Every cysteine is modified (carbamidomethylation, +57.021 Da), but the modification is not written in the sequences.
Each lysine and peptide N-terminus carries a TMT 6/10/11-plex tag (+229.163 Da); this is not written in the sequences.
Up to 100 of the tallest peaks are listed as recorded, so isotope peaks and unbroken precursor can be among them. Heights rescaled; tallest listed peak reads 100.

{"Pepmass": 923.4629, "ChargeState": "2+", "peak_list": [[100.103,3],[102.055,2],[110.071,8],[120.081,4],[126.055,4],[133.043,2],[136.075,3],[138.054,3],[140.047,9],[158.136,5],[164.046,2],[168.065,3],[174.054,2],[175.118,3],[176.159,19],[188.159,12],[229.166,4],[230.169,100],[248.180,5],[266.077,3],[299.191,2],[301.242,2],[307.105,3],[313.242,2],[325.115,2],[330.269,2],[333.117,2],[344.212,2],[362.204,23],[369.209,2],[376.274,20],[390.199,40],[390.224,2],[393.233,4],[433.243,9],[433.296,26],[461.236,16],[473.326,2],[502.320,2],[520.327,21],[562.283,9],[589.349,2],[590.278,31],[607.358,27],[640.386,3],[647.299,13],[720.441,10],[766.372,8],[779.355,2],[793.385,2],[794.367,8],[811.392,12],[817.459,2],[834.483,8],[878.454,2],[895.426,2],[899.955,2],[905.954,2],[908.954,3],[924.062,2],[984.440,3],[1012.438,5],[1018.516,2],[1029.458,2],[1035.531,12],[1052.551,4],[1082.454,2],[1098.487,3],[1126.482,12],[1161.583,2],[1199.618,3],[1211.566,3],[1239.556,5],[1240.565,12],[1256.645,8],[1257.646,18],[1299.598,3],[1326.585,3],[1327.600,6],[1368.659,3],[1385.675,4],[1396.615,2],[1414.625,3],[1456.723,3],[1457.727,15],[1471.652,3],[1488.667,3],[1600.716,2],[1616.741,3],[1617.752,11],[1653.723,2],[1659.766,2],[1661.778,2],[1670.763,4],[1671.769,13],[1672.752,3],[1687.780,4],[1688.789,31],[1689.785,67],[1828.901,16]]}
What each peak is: 376.274 -> y1 +K, 433.296 -> y2 +G, 520.327 -> y3 +S, 607.358 -> y4 +S, 720.441 -> y5 +L, 834.483 -> y6 +N, 1052.551 -> y7 +W[Dioxidation], 1199.618 -> y8 +F, 1256.645 -> y9 +G, 1385.675 -> y10 +E, 1456.723 -> y11 +A, 390.199 -> b1 +C, 461.236 -> b2 +A, 590.278 -> b3 +E, 647.299 -> b4 +G, 794.367 -> b5 +F, 1012.438 -> b6 +W[Dioxidation], 1126.482 -> b7 +N, 1239.556 -> b8 +L, 1326.585 -> b9 +S, 502.320 -> y3-H2O, 589.349 -> y4-H2O, 817.459 -> y6-NH3, 1035.531 -> y7-NH3, 1368.659 -> y10-NH3, 362.204 -> a1, 433.243 -> a2, 562.283 -> a3, 766.372 -> a5, 984.440 -> a6, 1098.487 -> a7, 1211.566 -> a8, 333.117 -> int W[Dioxidation]N, 102.055 -> immonium E, 120.081 -> immonium F, 133.043 -> immonium C(cam), 230.169 -> whole tag
Rank 1: CAEGFW[Dioxidation]NLSSGK
Confidence: probable, 90%
Calculated monoisotopic mass: 1844.9133 Da | Precursor mass error: -1.1 ppm | Intensity explained: 55%

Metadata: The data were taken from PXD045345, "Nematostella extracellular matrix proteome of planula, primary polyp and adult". This one is from Nematostella vectensis. Experimental condition: material: decellularized mesoglea (extracellular matrix). Digestion enzyme: trypsin. Instrument | Q Exactive.